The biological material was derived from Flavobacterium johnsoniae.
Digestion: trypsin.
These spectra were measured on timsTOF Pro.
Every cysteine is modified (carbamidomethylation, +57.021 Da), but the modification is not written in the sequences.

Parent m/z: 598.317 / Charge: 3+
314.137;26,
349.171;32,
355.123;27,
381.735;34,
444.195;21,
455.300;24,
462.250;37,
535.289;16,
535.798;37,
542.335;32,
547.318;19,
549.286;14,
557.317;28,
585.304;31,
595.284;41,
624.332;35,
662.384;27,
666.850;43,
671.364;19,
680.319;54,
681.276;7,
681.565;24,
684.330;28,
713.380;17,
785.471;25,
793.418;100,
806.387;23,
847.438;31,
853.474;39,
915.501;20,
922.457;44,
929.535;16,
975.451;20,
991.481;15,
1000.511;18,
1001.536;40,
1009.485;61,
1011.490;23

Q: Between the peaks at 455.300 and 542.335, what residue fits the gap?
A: The distance between the peaks is 87.035, which fits the residue mass of serine (S), 87.032.

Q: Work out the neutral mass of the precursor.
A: 1791.929 Da; that is (m/z − 1.00728) times 3.

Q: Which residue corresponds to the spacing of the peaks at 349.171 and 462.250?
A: Observed 113.079, residue mass 113.084, matched to leucine or isoleucine (L/I).

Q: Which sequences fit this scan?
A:
1. TKKPSELSELMSISDK, 0.99

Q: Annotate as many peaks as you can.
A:
793.418	y7
1009.485	y9
680.319	y6
922.457	y8
853.474	b8-H2O
462.250	y4
349.171	y3
542.335	b5
557.317	b10++
314.137	int PSE
455.300	b4
671.364	b6
1000.511	b9
991.481	y9-H2O
549.286	y5

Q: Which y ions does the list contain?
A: y3, y4, y5, y6, y7, y8 and y9.

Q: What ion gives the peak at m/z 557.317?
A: Ion b10++ is the peak at m/z 557.317: the first 10 residues (TKKPSELSEL), charge 2+.

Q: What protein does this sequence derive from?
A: UPF0246 protein Fjoh_4905 (Fjoh_4905, A5FA67), residues 40 to 55.